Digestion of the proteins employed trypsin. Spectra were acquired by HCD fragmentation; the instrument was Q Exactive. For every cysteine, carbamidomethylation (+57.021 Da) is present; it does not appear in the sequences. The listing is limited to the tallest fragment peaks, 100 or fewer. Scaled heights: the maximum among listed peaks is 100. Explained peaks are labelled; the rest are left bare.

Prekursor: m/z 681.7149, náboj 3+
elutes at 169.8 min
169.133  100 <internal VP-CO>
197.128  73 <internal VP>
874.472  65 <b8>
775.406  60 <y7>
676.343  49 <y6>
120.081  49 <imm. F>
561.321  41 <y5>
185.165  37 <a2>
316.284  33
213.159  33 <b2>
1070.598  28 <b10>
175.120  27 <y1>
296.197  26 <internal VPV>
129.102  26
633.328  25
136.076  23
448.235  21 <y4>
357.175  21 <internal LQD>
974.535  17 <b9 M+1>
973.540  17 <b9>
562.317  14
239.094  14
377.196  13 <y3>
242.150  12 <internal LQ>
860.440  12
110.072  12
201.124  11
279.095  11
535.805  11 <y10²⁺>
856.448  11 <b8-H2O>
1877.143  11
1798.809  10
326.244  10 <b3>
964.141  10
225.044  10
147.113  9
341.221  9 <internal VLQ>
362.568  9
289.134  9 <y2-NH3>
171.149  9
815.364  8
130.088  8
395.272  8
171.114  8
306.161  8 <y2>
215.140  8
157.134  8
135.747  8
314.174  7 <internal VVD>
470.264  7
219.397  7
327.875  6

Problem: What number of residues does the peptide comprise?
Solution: Residue count: 19.

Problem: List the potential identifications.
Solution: IVLQDFTGVPVVVDLAAMR
P(correct): 99%

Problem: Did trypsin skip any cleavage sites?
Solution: None present.

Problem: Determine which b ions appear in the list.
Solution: b2, b3, b8, b9 and b10.

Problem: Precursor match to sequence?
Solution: Against the calculated m/z of 681.7151, the error is -0.3 ppm.

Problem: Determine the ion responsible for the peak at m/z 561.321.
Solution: m/z 561.321: y5, the last 5 residues (LAAMR), charge 1+.